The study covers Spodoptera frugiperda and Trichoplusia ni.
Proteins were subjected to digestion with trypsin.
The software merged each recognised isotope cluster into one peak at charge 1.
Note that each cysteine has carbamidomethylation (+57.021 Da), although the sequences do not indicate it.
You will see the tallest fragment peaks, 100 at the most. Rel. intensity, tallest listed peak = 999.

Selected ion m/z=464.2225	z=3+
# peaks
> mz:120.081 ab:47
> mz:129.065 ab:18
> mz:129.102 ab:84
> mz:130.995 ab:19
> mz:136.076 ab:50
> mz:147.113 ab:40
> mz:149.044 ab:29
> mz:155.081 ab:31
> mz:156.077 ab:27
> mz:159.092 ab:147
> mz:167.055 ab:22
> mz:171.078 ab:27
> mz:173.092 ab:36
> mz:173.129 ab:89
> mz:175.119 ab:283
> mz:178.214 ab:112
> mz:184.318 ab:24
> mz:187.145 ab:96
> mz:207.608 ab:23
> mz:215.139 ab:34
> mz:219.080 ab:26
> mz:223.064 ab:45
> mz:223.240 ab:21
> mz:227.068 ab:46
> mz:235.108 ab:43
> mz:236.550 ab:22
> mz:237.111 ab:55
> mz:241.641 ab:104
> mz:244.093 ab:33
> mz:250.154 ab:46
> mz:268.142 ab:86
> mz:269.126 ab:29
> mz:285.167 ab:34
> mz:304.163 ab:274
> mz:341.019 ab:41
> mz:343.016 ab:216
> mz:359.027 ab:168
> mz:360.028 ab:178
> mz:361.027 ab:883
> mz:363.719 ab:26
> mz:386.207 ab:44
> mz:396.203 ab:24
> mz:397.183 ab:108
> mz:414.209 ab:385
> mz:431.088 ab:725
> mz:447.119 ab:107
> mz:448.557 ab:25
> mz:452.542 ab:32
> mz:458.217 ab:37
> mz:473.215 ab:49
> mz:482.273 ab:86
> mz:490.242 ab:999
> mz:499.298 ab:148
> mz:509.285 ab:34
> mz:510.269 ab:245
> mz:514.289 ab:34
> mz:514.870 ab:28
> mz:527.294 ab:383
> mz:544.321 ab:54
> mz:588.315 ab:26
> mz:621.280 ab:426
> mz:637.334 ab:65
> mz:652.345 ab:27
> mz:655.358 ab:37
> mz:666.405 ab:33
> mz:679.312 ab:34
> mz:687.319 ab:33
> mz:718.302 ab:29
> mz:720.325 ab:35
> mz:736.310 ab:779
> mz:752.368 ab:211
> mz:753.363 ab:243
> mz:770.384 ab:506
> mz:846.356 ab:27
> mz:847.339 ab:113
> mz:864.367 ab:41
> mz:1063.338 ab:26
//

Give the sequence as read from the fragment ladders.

In neutral form, the 3+ precursor at m/z 464.2225 has a mass of 1389.646 Da.

y ions read from the C-terminal end; the starting point is water plus a proton (19.018):
y1 175.119: +156.101 = R
y2 304.163: +129.044 = E
y3 490.242: +186.079 = W
y4 621.280: +131.038 = M
y5 736.310: +115.030 = D
y6 864.367: +128.057 = Q
From the final y ion to the whole peptide (MH+): 526.29 = unidentified residues

The b series goes from the N-terminus, and its starting value is a proton (1.007):
b2 285.167: +284.160 = a gap consistent with Q + R
b3 414.209: +129.042 = E
b4 527.294: +113.085 = L/I
b5 655.358: +128.064 = Q
b6 770.384: +115.026 = D

These singly charged ions give only part of the sequence: [284.160 Da]ELQDMWER. Read L as L or I.

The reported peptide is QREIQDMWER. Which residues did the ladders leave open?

284.160: QR, 284.160 by calculation
Whole peptide: calculated 1389.646 Da, measured 1389.646.

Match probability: 0.99
Marked peaks: 175.119 y1 | 304.163 y2 | 490.242 y3 | 621.280 y4 | 736.310 y5 | 864.367 y6 | 285.167 b2 | 414.209 b3 | 207.608 b3 2+ | 527.294 b4 | 655.358 b5 | 770.384 b6 | 473.215 y3-NH3 | 237.111 y3-NH3 2+ | 718.302 y5-H2O | 846.356 y6-H2O | 847.339 y6-NH3 | 268.142 b2-NH3 | 396.203 b3-H2O | 397.183 b3-NH3 | 509.285 b4-H2O | 510.269 b4-NH3 | 637.334 b5-H2O | 752.368 b6-H2O | 753.363 b6-NH3 | 499.298 a4 | 458.217 precursor-H2O 3+ | 244.093 internal QD | 159.092 immonium W